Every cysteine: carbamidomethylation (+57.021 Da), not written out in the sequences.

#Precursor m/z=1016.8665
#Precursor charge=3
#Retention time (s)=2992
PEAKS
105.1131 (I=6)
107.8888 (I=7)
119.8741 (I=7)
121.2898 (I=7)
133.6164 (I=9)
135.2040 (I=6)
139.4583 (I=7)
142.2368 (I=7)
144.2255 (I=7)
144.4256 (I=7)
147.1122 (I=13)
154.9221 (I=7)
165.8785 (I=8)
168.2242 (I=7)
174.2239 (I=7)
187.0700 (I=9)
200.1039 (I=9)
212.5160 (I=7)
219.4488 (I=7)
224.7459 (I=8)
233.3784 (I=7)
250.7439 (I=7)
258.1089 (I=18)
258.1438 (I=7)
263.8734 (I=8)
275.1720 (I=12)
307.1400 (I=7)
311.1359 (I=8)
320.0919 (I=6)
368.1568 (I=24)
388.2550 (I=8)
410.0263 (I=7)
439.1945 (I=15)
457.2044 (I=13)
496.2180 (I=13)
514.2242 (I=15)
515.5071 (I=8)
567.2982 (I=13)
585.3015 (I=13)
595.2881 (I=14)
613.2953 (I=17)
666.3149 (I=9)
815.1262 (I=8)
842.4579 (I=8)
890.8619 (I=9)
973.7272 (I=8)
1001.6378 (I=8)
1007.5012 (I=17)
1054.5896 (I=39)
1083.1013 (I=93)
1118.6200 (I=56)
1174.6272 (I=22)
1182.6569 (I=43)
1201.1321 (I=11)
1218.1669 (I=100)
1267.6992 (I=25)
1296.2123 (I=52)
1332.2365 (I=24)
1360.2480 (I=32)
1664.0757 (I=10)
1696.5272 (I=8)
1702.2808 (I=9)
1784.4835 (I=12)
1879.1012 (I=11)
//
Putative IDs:
1. EGAAGAGVAQAGPLVDGELLRLQAENTALQK with an M+1 precursor, 0.90
Mods: none; Matched intensity: 65%; Measured neutral mass: 3047.578 Da (M+1 peak); Stretches of unproven order: E1-G2, G5-A6, P13-A28
Peak annotations: {"147.1122": "y(1)", "187.0700": "b(2)", "200.1039": "int(AQ)", "258.1089": "b(3)", "258.1438": "y(2)-17", "275.1720": "y(2)", "311.1359": "b(4)-18", "368.1568": "b(5)-18", "388.2550": "y(3)", "439.1945": "b(6)-18", "457.2044": "b(6)", "496.2180": "b(7)-18", "514.2242": "b(7)", "585.3015": "a(8)", "595.2881": "b(8)-18", "613.2953": "b(8)", "666.3149": "b(9)-18", "1054.5896": "y(19)^2", "1083.1013": "y(20)^2", "1118.6200": "y(21)^2", "1182.6569": "y(22)^2", "1218.1669": "y(23)^2", "1267.6992": "y(24)^2", "1296.2123": "y(25)^2", "1360.2480": "y(27)^2"}

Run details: The sample material stems from Homo sapiens. Proteins were digested with trypsin. The data were collected using HCD fragmentation.